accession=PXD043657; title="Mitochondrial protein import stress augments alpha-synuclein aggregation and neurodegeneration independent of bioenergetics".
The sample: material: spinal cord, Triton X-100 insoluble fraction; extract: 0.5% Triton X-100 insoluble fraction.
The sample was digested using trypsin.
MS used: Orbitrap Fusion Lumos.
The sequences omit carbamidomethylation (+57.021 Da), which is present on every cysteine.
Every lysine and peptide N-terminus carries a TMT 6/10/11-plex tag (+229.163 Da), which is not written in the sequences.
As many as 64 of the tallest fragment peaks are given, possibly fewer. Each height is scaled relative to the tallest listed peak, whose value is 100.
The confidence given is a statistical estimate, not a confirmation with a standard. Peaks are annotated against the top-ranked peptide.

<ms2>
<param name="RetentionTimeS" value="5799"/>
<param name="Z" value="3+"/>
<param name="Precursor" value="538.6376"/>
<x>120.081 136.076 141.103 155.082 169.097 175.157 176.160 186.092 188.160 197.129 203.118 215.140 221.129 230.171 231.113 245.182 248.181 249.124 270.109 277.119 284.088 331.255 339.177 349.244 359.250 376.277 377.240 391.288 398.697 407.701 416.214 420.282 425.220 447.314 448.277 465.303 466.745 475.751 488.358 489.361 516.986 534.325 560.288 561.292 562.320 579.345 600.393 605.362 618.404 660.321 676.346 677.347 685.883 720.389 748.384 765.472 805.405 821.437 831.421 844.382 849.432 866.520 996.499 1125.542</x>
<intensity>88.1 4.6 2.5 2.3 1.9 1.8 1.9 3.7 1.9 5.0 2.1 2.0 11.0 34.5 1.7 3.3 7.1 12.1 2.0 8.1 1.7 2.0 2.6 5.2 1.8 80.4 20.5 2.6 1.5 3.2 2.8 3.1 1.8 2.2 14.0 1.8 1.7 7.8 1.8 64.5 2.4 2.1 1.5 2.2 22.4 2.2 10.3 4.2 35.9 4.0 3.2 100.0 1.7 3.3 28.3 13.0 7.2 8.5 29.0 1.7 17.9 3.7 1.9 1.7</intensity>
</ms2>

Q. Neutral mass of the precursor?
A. By the relation M = (m/z − 1.00728) × 3, M is 1612.891 Da.

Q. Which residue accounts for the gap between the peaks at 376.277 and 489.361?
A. The interval measures 113.084 and matches leucine or isoleucine (L/I), residue mass 113.084.

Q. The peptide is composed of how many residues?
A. It contains 10 residues.

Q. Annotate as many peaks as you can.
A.
- 120.081: immonium F
- 221.129: int. TF-CO
- 230.171: tag ion
- 231.113: int. TF-H2O
- 245.182: y2(2+)
- 249.124: int. TF
- 277.119: int. FE
- 349.244: a1
- 359.250: y1-NH3
- 376.277: y1
- 377.240: b1
- 420.282: a2
- 448.277: b2
- 489.361: y2
- 534.325: a3
- 562.320: b3
- 600.393: y3-H2O
- 618.404: y3
- 660.321: b4-NH3
- 677.347: b4
- 720.389: a5
- 748.384: b5
- 765.472: y4
- 821.437: a6
- 831.421: b6-H2O
- 849.432: b6
- 866.520: y5
- 996.499: b7
- 1125.542: b8

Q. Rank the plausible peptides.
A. FANDATFEIK
How sure: almost certain, 99%
Other candidates: none close

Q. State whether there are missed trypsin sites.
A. No site was missed.

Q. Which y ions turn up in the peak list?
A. y1, y2, y3, y4 and y5.

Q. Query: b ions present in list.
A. b1, b2, b3, b4, b5, b6, b7 and b8.